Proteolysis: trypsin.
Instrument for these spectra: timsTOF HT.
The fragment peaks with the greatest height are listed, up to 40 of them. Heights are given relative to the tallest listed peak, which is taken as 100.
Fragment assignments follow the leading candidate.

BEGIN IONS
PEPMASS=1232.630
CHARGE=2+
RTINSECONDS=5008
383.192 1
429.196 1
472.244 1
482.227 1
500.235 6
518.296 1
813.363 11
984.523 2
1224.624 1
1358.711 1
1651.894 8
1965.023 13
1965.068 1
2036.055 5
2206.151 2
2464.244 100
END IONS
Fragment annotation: y4 (518.30) | y12 (1358.71) | y15 (1651.89) | y18 (1965.02) | y19 (2036.06) | y21 (2206.15) | b4 (429.20) | b5 (500.24) | b8 (813.36) | b5-H2O (482.23) | a5 (472.24) | precursor (2464.24)
Sequences that fit:
* EEAVAPSEPPVPSAEETLLTEIR [0.90]
Formula: C107H174N26O40; Calculated mass: 2463.2381 Da; Intensity explained: 96%; Cleavages seen: 6 of 22; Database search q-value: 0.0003; Residues whose order the peaks leave open: A3-V4, P6-E8, P9-V11, P12-L19, T20-R23